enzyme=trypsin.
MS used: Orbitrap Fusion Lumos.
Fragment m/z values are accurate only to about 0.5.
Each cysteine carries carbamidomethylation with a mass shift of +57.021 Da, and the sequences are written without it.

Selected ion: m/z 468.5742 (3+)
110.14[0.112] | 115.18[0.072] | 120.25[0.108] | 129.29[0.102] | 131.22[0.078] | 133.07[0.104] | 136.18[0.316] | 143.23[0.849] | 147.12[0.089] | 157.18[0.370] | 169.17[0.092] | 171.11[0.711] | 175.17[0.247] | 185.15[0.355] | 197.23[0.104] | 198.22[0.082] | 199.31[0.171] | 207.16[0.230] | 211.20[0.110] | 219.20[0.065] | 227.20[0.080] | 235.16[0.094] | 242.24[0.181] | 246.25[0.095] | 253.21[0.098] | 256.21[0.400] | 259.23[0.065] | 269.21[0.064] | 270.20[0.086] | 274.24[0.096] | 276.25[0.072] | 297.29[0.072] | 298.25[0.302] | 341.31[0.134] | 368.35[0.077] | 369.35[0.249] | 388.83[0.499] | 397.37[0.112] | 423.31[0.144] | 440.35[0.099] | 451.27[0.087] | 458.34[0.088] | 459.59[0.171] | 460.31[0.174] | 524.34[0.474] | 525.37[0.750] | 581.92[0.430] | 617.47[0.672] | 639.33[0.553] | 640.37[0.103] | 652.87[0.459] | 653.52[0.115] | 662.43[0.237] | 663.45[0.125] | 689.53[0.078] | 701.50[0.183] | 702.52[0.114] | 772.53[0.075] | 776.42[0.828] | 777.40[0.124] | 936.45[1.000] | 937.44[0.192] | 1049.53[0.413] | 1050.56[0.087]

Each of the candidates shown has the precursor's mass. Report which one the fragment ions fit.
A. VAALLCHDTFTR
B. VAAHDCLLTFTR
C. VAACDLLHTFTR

Answer A: VAALLCHDTFTR.

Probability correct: 0.99
Fragment matches:
175.17  y1 +R
276.25  y2 +T
423.31  y3 +F
524.34  y4 +T
639.33  y5 +D
776.42  y6 +H
388.83  y6 2+
936.45  y7 +C
1049.53  y8 +L
525.37  y8 2+
581.92  y9 2+ +L
617.47  y10 2+ +A
652.87  y11 2+ +A
171.11  b2 +VA
242.24  b3 +A
157.18  y1-H2O
259.23  y2-NH3
143.23  a2
440.35  a5
110.14  Imm-H
120.25  Imm-F
640.37  y5 13C
777.40  y6 13C
937.44  y7 13C
1050.56  y8 13C